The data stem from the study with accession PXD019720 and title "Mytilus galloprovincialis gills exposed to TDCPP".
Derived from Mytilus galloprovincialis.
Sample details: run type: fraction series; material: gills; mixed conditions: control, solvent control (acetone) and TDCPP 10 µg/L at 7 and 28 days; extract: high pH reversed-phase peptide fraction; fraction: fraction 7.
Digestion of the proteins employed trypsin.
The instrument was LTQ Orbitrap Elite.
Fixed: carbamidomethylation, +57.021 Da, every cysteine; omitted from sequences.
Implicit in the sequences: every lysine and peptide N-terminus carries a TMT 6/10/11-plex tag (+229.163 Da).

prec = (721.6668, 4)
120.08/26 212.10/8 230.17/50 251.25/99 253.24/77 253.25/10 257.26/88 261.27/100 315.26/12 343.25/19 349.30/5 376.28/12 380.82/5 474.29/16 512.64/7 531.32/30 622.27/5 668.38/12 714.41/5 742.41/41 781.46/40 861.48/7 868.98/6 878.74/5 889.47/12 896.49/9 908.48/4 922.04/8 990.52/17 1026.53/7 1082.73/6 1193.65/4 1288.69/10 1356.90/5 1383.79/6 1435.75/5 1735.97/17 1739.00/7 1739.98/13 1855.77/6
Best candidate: IMGPNFTPGKKEDLYEK
Posterior probability: 0.99
Next best: nothing close
Modified residues: only the fixed ones
Calculated monoisotopic mass: 2882.6387 Da
Mass error: -0.2 ppm
Intensity explained: 38%
Cleavages seen: 10 of 16
Source protein: Elongation factor 2 (MGAL_10B026869, A0A8B6EYD8)
Residues: 413-429
Precursor neutral mass: 2882.638 Da
Stretches of unproven order: P4-N5, P8-E12, Y15-E16
Assigned peaks:
376.28  y(1)
668.38  y(3)
781.46  y(4)
896.49  y(5)
343.25  b(1)
474.29  b(2)
531.32  b(3)
742.41  b(5)
889.47  b(6)
990.52  b(7)
315.26  a(1)
714.41  a(5)
861.48  a(6)
120.08  F immonium
230.17  cleaved tag